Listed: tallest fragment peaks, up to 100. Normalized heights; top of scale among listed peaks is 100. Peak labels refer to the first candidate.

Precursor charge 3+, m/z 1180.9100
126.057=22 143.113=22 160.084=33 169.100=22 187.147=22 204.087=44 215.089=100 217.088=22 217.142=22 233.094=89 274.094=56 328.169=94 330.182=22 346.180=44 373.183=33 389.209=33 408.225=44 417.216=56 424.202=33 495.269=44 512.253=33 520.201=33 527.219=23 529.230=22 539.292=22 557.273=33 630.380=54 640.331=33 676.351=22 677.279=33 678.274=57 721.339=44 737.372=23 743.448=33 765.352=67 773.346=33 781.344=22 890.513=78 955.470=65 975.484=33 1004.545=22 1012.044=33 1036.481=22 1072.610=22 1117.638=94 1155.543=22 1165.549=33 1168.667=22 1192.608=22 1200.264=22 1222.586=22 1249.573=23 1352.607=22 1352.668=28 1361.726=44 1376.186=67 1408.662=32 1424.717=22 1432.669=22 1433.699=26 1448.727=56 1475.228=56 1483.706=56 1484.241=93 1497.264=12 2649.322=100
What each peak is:
* 743.448 = y6+
* 890.513 = y7+
* 1004.545 = y8+
* 1117.638 = y9+
* 1361.726 = y11+
* 2649.322 = y23+
* 1483.706 = y26++
* 233.094 = b2+
* 346.180 = b3+
* 417.216 = b4+
* 737.372 = y12-NH3++
* 1475.228 = y26-NH3++
* 328.169 = b3-H2O+
* 557.273 = b6-H2O+
* 773.346 = b8-H2O+
Interpretation: MTIAGTTDTPTDVTNHPIPSEEDINFILNEVR, fairly high, 90%
Molecular formula: C152H242N40O55S
Bond coverage: 10 of 31
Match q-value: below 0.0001
Precursor neutral mass: 3539.708 Da
Stretches of unproven order: M1-T2, G5-T6, T7-T9, P10-E21, E22-D23, I27-R32

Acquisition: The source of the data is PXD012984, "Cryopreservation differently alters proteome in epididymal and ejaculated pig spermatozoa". Organism(s): Sus scrofa domesticus. Sperm pellets extracted in urea/thiourea/CHAPS buffer, cleaned by 1D SDS-PAGE, in-gel trypsin digestion; nanoLC C18 180 min gradient on TripleTOF 5600, data-dependent acquisition for the spectral library and SWATH for quantification. Digested with trypsin. Instrument for these spectra: TripleTOF 5600.